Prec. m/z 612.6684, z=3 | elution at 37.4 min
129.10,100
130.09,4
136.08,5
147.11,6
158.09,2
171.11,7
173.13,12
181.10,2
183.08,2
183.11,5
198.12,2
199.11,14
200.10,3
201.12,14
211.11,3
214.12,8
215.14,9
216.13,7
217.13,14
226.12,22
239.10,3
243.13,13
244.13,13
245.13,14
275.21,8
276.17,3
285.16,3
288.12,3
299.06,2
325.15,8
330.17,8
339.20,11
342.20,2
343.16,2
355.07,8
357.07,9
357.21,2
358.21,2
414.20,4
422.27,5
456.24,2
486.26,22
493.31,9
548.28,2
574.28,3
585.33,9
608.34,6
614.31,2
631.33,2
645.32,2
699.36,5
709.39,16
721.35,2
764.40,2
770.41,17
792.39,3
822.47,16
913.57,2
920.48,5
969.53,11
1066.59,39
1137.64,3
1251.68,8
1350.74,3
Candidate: [+57.0215]-VSLEVNAPFLTDAFKK [favoured]
Peak assignments:
m/z 147.11: y1
m/z 275.21: y2
m/z 422.27: y3
m/z 493.31: y4
m/z 608.34: y5
m/z 709.39: y6
m/z 822.47: y7
m/z 969.53: y8
m/z 1066.59: y9
m/z 1137.64: y10
m/z 1251.68: y11
m/z 1350.74: y12
m/z 244.13: b2
m/z 357.21: b3
m/z 486.26: b4
m/z 585.33: b5
m/z 699.36: b6
m/z 770.41: b7
m/z 130.09: y1-NH3
m/z 226.12: b2-H2O
m/z 339.20: b3-H2O
m/z 129.10: a1
m/z 216.13: a2
m/z 173.13: SL-CO internal
m/z 183.11: SL-H2O internal
m/z 201.12: SL internal
m/z 214.12: VN internal
m/z 215.14: LT internal
m/z 217.13: PF-CO internal
m/z 243.13: LE internal
m/z 245.13: PF internal
m/z 276.17: FK internal
m/z 285.16: VNA internal
m/z 288.12: TDA internal
m/z 325.15: EVN-H2O internal
m/z 330.17: SLE internal
m/z 342.20: LEV internal
m/z 343.16: EVN internal
m/z 358.21: PFL internal
m/z 456.24: LEVN internal
m/z 574.28: PFLTD internal
m/z 645.32: PFLTDA internal

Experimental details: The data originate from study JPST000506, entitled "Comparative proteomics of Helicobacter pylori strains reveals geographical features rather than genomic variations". Sample conditions: organism: Helicobacter pylori. For digestion, trypsin was used.